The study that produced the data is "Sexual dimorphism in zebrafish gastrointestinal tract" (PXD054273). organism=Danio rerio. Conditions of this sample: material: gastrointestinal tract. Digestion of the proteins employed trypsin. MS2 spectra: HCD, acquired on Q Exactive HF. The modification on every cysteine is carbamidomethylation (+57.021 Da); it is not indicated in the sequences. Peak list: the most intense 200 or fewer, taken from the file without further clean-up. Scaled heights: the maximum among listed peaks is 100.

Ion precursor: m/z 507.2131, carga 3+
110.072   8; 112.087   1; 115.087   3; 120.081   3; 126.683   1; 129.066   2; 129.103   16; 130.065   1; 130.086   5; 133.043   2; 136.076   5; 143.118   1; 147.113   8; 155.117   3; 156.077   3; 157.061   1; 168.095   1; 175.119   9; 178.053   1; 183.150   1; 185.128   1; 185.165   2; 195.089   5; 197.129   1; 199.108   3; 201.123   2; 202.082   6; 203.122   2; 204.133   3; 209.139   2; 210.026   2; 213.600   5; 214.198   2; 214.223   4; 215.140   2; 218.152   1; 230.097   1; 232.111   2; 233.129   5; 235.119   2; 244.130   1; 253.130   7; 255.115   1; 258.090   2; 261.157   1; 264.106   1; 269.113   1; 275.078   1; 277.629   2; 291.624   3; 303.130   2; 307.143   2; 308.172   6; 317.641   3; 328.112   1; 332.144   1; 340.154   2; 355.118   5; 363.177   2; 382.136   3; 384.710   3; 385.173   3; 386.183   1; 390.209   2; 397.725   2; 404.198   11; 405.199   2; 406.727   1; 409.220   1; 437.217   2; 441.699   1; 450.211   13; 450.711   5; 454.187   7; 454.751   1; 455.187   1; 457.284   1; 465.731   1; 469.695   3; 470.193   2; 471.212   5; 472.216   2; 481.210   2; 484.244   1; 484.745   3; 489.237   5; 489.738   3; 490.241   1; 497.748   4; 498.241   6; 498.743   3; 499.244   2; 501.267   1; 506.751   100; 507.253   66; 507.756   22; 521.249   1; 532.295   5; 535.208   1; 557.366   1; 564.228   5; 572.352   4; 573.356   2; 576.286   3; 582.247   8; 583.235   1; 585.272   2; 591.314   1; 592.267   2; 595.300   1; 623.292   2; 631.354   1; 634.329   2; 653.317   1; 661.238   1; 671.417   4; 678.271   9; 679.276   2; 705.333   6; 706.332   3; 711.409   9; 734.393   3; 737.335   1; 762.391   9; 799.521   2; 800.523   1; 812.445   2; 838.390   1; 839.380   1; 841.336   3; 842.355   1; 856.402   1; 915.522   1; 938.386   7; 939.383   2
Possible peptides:
1. GHCVQPYNCPCK	0.99
Mass error: +0.6 ppm; From protein: Mucin-5B (muc2.1, A0AC58IXE6); Protein positions: 814-825; Residues the ladder does not order: G1-H2
Marked peaks:
147.11: y1 +K
307.14: y2 +C
404.20: y3 +P
564.23: y4 +C
678.27: y5 +N
841.34: y6 +Y
938.39: y7 +P
469.70: y7^2
195.09: b2 +GH
355.12: b3 +C
454.19: b4 +V
582.25: b5 +Q
291.62: b5^2
340.15: b6^2 +P
842.36: b7 +Y
129.10: y1-H2O
130.09: y1-NH3
661.24: y5-NH3
110.07: H immonium
133.04: C(cam) immonium
136.08: Y immonium
405.20: y3+i
455.19: b4+i
470.19: y7^2+i
679.28: y5+i
939.38: y7+i